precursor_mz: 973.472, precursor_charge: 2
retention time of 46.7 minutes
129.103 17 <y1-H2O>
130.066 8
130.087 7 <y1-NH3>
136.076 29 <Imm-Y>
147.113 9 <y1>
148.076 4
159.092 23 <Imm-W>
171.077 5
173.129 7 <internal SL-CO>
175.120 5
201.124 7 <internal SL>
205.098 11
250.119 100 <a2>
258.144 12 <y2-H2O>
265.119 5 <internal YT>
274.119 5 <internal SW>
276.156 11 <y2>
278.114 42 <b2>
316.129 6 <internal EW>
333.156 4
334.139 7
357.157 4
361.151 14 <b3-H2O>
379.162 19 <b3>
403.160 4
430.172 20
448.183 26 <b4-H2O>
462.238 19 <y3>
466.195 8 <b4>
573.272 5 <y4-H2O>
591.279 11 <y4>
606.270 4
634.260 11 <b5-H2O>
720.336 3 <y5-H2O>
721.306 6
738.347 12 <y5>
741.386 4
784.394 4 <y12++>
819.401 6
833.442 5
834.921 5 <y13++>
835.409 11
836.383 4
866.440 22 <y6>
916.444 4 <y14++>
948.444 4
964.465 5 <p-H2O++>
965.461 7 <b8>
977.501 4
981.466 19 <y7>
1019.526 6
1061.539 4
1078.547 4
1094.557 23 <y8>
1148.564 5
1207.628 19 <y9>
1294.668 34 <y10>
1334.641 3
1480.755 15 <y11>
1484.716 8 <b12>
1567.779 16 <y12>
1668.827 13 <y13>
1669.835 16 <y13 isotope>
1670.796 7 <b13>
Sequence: (+57.02)-GYTSWSLLDKFEWEK
Conf.: fair, 80%

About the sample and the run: Organism of origin: Homo sapiens. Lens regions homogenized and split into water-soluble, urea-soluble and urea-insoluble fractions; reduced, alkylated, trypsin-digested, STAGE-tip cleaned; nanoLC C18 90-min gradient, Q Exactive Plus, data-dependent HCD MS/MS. Recorded for this sample: material: lens fiber cells; extract: urea-insoluble fraction. Digest: trypsin. For these spectra the fragmentation method was HCD.